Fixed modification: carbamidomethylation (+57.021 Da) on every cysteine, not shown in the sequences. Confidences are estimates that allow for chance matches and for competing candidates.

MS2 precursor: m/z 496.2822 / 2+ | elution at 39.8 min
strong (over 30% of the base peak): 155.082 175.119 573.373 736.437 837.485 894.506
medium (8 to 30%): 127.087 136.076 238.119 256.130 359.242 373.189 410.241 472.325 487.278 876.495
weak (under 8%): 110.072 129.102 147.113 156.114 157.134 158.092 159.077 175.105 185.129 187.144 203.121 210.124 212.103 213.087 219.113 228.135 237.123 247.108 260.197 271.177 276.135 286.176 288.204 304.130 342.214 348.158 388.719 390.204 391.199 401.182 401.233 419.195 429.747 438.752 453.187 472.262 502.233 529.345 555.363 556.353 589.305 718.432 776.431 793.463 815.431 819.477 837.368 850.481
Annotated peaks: 175.119: y1 +R; 288.204: y2 +L; 359.242: y3 +A; 472.325: y4 +L; 573.373: y5 +T; 736.437: y6 +Y; 837.485: y7 +T; 894.506: y8 +G; 155.082: b2 +PG; 256.130: b3 +T; 419.195: b4 +Y; 158.092: y1-17; 271.177: y2-17; 342.214: y3-17; 555.363: y5-18; 718.432: y6-18; 819.477: y7-18; 410.241: y7-18^2; 876.495: y8-18; 438.752: y8-18^2; 238.119: b3-18; 401.182: b4-18; 502.233: b5-18; 127.087: a2; 228.135: a3; 391.199: a4; 487.278: precursor-18^2; 157.134: int(LA-28); 159.077: int(GT); 185.129: int(LA); 286.176: int(TLA); 136.076: immonium Y
Peptide call: PGTYTLALR
P(correct): 0.99
Chemical formula: C45H74N12O13
Theoretical neutral mass: 990.5498 Da
Residues the ladder does not order: none

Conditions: The sample was obtained from Homo sapiens. The data were collected using HCD fragmentation.